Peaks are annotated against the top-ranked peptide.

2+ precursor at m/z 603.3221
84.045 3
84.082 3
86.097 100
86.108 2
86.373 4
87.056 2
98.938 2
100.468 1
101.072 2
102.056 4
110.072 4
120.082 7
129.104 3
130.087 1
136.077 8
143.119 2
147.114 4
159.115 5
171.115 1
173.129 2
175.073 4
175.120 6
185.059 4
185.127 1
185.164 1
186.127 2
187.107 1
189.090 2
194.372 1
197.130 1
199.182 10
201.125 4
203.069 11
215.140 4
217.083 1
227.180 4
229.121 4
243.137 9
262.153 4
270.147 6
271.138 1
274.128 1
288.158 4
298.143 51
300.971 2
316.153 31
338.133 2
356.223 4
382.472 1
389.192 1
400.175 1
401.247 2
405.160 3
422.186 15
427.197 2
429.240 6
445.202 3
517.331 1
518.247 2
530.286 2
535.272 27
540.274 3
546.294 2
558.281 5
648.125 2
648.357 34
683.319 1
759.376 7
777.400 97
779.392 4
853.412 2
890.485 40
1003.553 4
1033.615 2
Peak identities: 175.12 -> y1 +R, 262.15 -> y2 +S, 422.19 -> y3 +C[+57.0215], 535.27 -> y4 +I, 648.36 -> y5 +I, 777.40 -> y6 +E, 890.49 -> y7 +I, 203.07 -> b2 +DS, 316.15 -> b3 +L, 429.24 -> b4 +I, 558.28 -> b5 +E, 405.16 -> y3-NH3, 518.25 -> y4-NH3, 185.06 -> b2-H2O, 298.14 -> b3-H2O, 540.27 -> b5-H2O, 175.07 -> a2, 288.16 -> a3, 401.25 -> a4, 530.29 -> a5, 173.13 -> int(SL-CO), 199.18 -> int(LI-CO), 201.13 -> int(SL), 215.14 -> int(IE-CO), 227.18 -> int(LI), 243.14 -> int(IE), 356.22 -> int(LIE), 84.05 -> immonium E-H2O, 86.10 -> immonium L/I, 102.06 -> immonium E
Call: DSLIEIIC[+57.0215]SR (near certain, 99%)
Elemental formula: C50H88N14O18S
Monoisotopic mass: 1204.6122 Da
Explained intensity: 81%
Cleavages seen: 8 of 9
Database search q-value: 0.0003

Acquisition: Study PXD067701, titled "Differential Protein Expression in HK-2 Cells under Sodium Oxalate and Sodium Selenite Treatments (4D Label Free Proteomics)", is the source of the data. The sample material stems from Homo sapiens. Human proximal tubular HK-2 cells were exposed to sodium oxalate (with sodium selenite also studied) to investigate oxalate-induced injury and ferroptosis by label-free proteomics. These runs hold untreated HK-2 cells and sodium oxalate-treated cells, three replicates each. Experimental condition: strain: HK-2; material: cells; treatment: sodium oxalate. Digestion was done with trypsin. Mass spectrometer Q Exactive, fragmentation HCD.